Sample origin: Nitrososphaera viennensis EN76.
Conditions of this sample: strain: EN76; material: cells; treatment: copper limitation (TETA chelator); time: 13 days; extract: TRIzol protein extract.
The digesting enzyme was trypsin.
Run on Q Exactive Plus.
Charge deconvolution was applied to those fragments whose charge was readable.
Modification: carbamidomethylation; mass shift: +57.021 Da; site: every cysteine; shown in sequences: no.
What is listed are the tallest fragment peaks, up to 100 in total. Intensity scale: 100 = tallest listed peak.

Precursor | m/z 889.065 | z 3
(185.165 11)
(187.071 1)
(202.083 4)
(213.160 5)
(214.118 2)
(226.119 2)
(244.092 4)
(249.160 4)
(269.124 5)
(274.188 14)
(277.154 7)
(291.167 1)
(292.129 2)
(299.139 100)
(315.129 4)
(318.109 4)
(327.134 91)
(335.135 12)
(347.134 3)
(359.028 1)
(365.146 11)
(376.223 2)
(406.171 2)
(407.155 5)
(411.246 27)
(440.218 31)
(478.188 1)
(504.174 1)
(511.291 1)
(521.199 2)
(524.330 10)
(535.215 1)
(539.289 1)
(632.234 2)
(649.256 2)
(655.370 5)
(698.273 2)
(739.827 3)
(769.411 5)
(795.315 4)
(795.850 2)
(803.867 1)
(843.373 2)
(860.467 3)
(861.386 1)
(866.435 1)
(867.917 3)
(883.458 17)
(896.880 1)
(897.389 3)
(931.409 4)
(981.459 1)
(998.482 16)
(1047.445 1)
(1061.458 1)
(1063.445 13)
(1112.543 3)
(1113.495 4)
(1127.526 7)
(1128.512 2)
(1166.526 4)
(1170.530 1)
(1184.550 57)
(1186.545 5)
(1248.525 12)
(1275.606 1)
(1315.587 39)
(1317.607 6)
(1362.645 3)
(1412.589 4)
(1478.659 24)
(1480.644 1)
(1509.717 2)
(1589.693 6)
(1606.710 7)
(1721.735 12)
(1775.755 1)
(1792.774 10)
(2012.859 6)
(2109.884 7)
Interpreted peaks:
mz,ion
274.188,y2 +VR
411.246,y3 +H
524.330,y4 +L
655.370,y5 +M
769.411,y6 +N
883.458,y7 +N
998.482,y8 +D
1127.526,y9 +E
1184.550,y10 +G
1315.587,y11 +M
1478.659,y12 +Y
739.827,y12 2+
1606.710,y13 +Q
803.867,y13 2+
1721.735,y14 +D
1792.774,y15 +A
2012.859,y17 +GY
1113.495,y19 2+ +VN
327.134,b2 +YY
440.218,b3 +L
539.289,b4 +V
866.435,y7-NH3
981.459,y8-NH3
1166.526,y10-H2O
1589.693,y13-NH3
1775.755,y15-NH3
2109.884,y18-NH3
299.139,a2
511.291,a4
185.165,int(LV-CO)
187.071,int(AD)
213.160,int(LV)
214.118,int(VN)
244.092,int(DQ)
249.160,int(YL-CO)
277.154,int(YL)
292.129,int(QY)
315.129,int(ADQ)
335.135,int(NGY)
376.223,int(YLV)
406.171,int(NGYA)
407.155,int(DQY)
Candidates:
1. YYLVNGYADQYMGEDNNMLHVR: 99%
Modified residues: none; Chemical formula: C117H169N31O37S2; Theoretical neutral mass: 2664.1737 Da; Share of listed intensity explained: 83%; Species: Nitrososphaera viennensis; Observed mass: 2664.173 Da; Residues whose order the peaks leave open: G6-Y7, V21-R22